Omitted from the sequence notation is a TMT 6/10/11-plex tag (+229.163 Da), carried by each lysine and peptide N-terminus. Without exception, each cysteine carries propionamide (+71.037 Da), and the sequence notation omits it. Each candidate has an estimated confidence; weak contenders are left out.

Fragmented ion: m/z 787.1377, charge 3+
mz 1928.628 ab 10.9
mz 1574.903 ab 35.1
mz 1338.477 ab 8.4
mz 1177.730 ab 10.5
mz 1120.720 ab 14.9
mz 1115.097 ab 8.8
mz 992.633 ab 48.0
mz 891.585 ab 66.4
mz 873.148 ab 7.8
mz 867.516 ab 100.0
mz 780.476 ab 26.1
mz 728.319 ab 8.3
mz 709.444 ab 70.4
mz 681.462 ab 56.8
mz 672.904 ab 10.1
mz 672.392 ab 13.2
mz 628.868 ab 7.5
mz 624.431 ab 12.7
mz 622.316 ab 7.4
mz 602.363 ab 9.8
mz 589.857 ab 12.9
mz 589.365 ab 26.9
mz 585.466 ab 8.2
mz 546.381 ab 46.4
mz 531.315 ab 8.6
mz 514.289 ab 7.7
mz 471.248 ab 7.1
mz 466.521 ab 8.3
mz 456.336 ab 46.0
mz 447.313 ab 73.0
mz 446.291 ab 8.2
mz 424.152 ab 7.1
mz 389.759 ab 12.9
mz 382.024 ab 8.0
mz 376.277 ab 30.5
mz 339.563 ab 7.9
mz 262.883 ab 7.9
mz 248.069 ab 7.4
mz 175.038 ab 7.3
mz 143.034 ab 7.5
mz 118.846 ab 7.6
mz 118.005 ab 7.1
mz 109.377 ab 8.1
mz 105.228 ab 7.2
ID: LIPAGPITQGTTISAYVAK - confident, 99%
Modified residues: only the fixed ones; Formula: C103[13C]8H185N23[15N]2O30; Theoretical neutral mass: 2358.3928 Da; Matched intensity: 58%; Bond coverage: 11 of 18; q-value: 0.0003; Precursor neutral mass: 2358.391 Da
Fragment matches: 376.28 (y1), 447.31 (y2), 456.34 (b2), 546.38 (y3), 624.43 (b4), 709.44 (y4), 780.48 (y5), 867.52 (y6), 891.59 (b7), 992.63 (b8), 1177.73 (b10)

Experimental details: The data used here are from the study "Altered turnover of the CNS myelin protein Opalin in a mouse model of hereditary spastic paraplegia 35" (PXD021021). Source organism: Mus musculus. The sample: material: brain myelin; mixed conditions: wild type and FA2H knockout at 6, 13 and 17 months. The proteins were cleaved with trypsin. MS used: LTQ Orbitrap Velos. Fragment m/z values are singly charged equivalents where a charge could be assigned, and as recorded otherwise.